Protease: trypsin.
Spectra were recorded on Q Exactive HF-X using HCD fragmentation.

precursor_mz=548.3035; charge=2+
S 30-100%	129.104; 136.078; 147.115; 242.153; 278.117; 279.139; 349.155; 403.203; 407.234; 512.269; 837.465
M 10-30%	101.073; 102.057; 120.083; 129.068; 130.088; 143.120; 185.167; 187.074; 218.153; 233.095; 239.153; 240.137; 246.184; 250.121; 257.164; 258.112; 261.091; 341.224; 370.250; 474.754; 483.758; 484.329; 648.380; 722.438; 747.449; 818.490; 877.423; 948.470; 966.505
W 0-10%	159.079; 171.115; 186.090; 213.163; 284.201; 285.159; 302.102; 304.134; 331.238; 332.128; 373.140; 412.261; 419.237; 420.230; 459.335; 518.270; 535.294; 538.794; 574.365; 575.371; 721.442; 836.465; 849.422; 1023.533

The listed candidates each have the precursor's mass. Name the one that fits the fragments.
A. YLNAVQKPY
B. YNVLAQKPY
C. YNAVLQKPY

C

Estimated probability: 99%
Peaks accounted for:
- y2, 279.14
- y3, 407.23
- y4, 535.29
- y5, 648.38
- y6, 747.45
- y7, 818.49
- b2, 278.12
- b3, 349.16
- y4-NH3, 518.27
- b2-NH3, 261.09
- b3-NH3, 332.13
- a2, 250.12
- internal AVL, 284.20
- internal NAV, 285.16
- internal VLQ, 341.22
- internal LQK, 370.25
- internal AVLQ, 412.26
- imm(Q), 101.07
- imm(Y), 136.08